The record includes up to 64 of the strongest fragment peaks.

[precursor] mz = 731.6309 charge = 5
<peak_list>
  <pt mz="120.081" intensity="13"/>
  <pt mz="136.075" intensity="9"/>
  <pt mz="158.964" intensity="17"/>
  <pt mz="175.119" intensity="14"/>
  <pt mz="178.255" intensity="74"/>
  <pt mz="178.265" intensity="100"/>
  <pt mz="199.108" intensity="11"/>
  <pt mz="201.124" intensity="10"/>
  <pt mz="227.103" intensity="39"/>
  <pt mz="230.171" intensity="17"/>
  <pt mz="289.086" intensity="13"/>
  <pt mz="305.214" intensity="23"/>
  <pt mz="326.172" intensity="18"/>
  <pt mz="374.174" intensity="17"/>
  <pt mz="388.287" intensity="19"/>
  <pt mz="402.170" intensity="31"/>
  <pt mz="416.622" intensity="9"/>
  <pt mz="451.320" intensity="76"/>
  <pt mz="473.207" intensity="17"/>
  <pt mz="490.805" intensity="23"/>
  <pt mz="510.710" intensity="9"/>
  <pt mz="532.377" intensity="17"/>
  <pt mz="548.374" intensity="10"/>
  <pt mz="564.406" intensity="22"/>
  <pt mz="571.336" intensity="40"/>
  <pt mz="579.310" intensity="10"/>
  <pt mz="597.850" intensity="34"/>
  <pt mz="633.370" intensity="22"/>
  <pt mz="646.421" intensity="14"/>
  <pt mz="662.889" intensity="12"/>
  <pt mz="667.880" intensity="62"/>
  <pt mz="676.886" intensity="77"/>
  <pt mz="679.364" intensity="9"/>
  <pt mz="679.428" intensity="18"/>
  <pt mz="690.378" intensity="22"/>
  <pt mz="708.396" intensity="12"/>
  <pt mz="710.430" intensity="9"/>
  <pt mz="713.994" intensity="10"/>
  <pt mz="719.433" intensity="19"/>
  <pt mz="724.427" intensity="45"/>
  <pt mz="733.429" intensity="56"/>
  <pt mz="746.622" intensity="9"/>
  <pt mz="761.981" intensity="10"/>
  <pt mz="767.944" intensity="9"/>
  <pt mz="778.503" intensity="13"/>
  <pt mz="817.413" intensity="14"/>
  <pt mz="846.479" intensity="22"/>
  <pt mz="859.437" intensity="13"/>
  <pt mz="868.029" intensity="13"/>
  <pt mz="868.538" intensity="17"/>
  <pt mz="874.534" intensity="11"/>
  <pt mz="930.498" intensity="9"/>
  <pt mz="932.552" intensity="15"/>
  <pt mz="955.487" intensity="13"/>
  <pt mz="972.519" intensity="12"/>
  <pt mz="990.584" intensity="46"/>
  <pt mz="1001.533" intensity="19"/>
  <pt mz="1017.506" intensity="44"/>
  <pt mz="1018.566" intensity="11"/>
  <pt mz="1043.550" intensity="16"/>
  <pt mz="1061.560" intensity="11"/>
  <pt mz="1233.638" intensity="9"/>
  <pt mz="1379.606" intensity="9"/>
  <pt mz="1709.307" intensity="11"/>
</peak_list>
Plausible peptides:
* [TMTpro]-GK[TMTpro]ADVDASLPEVEGGVK[TMTpro]VPDVDIK[TMTpro] 99%
Mods: a TMTpro tag on the N-terminus, a TMTpro tag on K2, a TMTpro tag on K17 and a TMTpro tag on K24
Monoisotopic mass: 3653.1034 Da
Mass error: +4.0 ppm
Cleavages seen: 13 of 23
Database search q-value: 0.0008
Protein: AHNAK nucleoprotein (Ahnak, E9Q616)
Species: Mus musculus
Precursor neutral mass: 3653.118 Da
Residues whose order the peaks leave open: G1-D4, V5-D6, P10-E11, G14-V18, P19-D20
Fragment ions: y1 (451.32) | y2 (564.41) | y3 (679.43) | y4 (778.50) | y6 (990.58) | y11^2 (868.03) | y12^2 (932.55) | b4^2 (490.81) | b6^2 (597.85) | b7^2 (633.37) | b8^2 (676.89) | b9^2 (733.43) | b11^2 (846.48) | b8-H2O^2 (667.88) | b9-H2O^2 (724.43) | PEV internal (326.17) | GGVK[TMTpro] internal (646.42) | whole tag (305.21) | y11^2 iso1 (868.54)

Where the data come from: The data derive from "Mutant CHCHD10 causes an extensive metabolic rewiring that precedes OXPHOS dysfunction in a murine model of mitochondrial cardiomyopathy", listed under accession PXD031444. Sampled organism(s): Mus musculus. Sample conditions: material: heart. Cleaved with trypsin. Precursors were fragmented using HCD; instrument: Orbitrap Fusion Lumos.